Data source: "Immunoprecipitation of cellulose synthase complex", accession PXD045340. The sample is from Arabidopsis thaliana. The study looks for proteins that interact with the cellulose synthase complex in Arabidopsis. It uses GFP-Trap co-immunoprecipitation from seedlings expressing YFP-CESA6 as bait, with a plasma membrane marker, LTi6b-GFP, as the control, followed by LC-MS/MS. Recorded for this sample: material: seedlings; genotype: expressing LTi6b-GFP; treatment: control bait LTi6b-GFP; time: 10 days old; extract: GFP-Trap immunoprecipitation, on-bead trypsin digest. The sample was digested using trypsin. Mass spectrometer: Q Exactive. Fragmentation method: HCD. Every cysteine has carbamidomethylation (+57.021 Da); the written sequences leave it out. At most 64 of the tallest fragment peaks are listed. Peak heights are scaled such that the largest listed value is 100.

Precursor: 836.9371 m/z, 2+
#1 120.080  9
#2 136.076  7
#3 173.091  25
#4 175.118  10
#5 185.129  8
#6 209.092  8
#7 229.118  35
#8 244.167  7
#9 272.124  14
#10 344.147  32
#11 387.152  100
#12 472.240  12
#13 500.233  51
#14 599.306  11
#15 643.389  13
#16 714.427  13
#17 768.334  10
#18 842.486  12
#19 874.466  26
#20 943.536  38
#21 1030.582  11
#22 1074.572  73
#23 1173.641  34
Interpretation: (carb)-DIDLVMTQAGVSRPK
Certainty: fairly high, 85%
Molecular formula: C70H121N21O24S
Theoretical neutral mass: 1671.8614 Da
Bond coverage: 9 of 14
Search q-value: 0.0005
Residues the ladder does not order: D1-I2, G10-R13, P14-K15
Annotation: 387.152 -> b3 | 1074.572 -> y10 | 500.233 -> b4 | 943.536 -> y9 | 229.118 -> internal ID | 1173.641 -> y11 | 272.124 -> b2 | 714.427 -> y7 | 643.389 -> y6 | 472.240 -> a4 | 842.486 -> y8 | 599.306 -> b5 | 244.167 -> y2